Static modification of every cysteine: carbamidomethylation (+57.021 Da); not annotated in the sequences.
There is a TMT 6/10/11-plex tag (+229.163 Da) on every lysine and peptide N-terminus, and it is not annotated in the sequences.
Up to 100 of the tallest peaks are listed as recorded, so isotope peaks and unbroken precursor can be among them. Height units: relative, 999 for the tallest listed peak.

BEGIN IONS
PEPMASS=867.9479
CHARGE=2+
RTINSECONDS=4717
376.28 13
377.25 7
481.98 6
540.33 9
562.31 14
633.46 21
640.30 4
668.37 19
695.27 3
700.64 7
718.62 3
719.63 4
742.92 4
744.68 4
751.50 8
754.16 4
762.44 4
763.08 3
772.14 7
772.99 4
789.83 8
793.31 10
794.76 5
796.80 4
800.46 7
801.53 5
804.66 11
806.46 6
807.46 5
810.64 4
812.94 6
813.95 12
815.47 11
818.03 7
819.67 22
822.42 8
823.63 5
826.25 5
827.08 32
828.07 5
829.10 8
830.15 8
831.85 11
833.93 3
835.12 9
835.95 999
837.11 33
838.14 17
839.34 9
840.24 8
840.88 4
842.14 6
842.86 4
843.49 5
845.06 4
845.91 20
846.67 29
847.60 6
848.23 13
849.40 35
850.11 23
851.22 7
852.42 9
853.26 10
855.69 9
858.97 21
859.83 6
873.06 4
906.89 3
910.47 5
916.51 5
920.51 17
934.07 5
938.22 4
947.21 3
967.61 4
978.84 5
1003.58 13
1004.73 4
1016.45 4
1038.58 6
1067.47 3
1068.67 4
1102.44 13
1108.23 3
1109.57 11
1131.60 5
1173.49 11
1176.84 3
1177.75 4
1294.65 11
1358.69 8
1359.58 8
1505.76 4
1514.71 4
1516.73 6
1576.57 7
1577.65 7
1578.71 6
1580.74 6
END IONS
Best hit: FYQM[Oxidation]TGEAWK
Estimated confidence: highly likely
Formula: C75[13C]8H121N15[15N]2O21S
Error: -2.3 ppm
Cleavages seen: 2 of 9
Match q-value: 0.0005
Protein: UBX domain-containing protein 8 (UBXN8, O00124)
Location: 118-127
Organism: Homo sapiens
Precursor neutral mass: 1733.881 Da
Peak labels: y3 633.46; y5 819.67; prec-H2O++ 858.97

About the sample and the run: Sample source (organism): Homo sapiens. The sample: fraction: 17. Enzymatic digestion was performed using trypsin. Note that the data were acquired on Orbitrap Fusion Lumos with CID fragmentation. Fragment m/z values are accurate only to about 0.5.